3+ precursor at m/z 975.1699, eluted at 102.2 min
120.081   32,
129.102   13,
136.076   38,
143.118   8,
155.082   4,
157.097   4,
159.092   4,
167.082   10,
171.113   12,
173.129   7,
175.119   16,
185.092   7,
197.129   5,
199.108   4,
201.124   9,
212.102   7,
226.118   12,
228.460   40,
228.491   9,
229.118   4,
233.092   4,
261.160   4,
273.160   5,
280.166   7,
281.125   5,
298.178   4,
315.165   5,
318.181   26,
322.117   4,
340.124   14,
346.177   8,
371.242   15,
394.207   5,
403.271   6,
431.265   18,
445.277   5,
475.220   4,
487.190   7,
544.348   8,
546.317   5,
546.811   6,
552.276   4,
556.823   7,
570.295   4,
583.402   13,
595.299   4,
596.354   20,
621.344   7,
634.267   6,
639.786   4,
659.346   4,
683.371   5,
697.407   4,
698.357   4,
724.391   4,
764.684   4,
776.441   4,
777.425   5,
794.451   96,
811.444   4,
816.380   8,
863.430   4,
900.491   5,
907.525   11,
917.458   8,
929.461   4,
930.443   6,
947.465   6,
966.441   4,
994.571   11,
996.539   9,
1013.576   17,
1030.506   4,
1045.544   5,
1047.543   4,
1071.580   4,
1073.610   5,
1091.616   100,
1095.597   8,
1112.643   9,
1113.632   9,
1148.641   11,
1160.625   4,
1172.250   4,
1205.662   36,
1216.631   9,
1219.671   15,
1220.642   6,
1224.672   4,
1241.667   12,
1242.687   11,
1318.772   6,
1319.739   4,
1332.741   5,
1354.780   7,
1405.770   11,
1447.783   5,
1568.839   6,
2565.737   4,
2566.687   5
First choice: DSHFFSIITDDVVDIAGEEHLPVLVR
Estimated confidence: near certain, 99%
Calculated mass: 2922.4763 Da
Precursor mass error: +3.9 ppm
Matched intensity: 27%
From protein: 52 kDa repressor of the inhibitor of the protein kinase (THAP12, O43422)
Neutral mass: 2922.488 Da
Marked peaks:
120.081	imm F
175.119	y1
322.117	b3-H2O
340.124	b3
487.190	b4
546.317	y9(2+)
583.402	y5
634.267	b5
639.786	b11(2+)
724.391	y13(2+)
816.380	b7-H2O
929.461	b8-H2O
947.465	b8
1030.506	b9-H2O
1045.544	y19(2+)
1073.610	y9-H2O
1091.616	y9
1148.641	y10
1219.671	y11
1332.741	y12
1447.783	y13
Probable co-eluting peptide: AVFLLQNNLVELYSLNPSLPTPQPVR [z=3] - b2 171.113, b3 318.181, y3 371.242, b4 431.265, b5 544.348, y7 794.451, b8 900.491, y9 994.571, b9 1013.576, b10 1112.643, y11 1205.662, y13 1405.770, y14 1568.839

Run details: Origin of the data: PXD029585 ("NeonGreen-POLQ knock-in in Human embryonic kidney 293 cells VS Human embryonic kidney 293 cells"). Derived from Homo sapiens. Sample conditions: strain: HEK-293T; material: nuclear extract; extract: mNeonGreen-Trap immunoprecipitation. Enzyme used for proteolysis: trypsin. Mass spectrometer Orbitrap Exploris 480, fragmentation HCD.